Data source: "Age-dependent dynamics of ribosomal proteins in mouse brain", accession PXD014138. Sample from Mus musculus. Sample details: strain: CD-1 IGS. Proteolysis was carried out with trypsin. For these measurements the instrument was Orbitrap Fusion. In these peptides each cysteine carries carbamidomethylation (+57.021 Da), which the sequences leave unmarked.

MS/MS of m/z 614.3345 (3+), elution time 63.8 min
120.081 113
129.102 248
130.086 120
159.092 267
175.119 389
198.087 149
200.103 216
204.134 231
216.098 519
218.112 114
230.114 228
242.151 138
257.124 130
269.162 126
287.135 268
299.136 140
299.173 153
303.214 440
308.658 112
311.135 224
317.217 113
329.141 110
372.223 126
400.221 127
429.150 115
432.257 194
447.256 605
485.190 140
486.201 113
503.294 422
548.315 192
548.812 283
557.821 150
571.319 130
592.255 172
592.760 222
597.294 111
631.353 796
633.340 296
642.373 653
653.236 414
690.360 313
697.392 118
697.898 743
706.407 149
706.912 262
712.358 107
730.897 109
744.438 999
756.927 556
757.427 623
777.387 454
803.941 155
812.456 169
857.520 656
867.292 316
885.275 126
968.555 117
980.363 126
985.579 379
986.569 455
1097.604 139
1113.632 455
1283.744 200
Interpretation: (ac)-ASQTQGIQQLLQAEKR
Estimated probability: 0.99
Explained intensity: 60%
Backbone bonds with an ion: 12 of 15
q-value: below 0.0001
Protein match: V-type proton ATPase subunit G 2 (Atp6v1g2, Q9WTT4)
Taxon: Mus musculus
Measured neutral mass: 1839.982 Da
Peak annotations: 175.119 [y1], 198.087 [int SQ-H2O], 200.103 [int QA], 216.098 [int SQ], 230.114 [int QT], 242.151 [int IQ], 257.124 [int QQ], 287.135 [int TQG], 299.173 [int QGI], 303.214 [y2], 311.135 [b3-H2O], 400.221 [int TQGI], 432.257 [y3], 503.294 [y4], 548.315 [y9-H2O++], 548.812 [y9-NH3++], 631.353 [y5], 642.373 [y11++], 697.392 [y12-H2O++], 697.898 [y12-NH3++], 706.407 [y12++], 744.438 [y6], 756.927 [y13++], 757.427 [y13++ 13C], 857.520 [y7], 968.555 [y8-NH3], 985.579 [y8], 1113.632 [y9], 1283.744 [y11]